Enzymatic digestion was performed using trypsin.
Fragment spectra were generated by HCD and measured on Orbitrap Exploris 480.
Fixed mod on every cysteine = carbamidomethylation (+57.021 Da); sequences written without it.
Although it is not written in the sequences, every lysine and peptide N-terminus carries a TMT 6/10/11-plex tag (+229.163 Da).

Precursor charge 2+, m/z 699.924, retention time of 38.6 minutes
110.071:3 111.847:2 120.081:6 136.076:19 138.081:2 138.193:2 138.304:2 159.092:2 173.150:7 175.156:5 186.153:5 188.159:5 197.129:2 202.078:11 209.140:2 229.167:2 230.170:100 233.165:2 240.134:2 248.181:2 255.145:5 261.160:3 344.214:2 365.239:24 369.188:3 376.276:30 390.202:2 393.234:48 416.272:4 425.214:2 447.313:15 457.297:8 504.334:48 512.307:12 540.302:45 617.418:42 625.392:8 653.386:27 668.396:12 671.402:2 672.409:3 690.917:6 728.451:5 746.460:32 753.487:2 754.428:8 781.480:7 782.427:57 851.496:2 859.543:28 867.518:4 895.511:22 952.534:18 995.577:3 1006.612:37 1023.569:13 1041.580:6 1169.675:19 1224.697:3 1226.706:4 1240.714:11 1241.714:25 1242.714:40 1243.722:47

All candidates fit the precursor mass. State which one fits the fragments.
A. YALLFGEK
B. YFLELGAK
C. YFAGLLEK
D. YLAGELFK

B.

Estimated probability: 99%
Peak identities: 230.170 -> tag ion; 782.427 -> b4; 393.234 -> b1; 504.334 -> y3; 540.302 -> b2; 617.418 -> y4; 1006.612 -> y7; 746.460 -> y5; 376.276 -> y1; 859.543 -> y6; 653.386 -> b3; 365.239 -> a1; 895.511 -> b5; 136.076 -> imm(Y); 952.534 -> b6; 447.313 -> y2; 1023.569 -> b7; 512.307 -> a2; 625.392 -> a3; 120.081 -> imm(F); 690.917 -> precursor-H2O++; 728.451 -> y5-H2O; 867.518 -> a5; 995.577 -> a7; 261.160 -> internal FL; 390.202 -> internal FLE; 233.165 -> internal FL-CO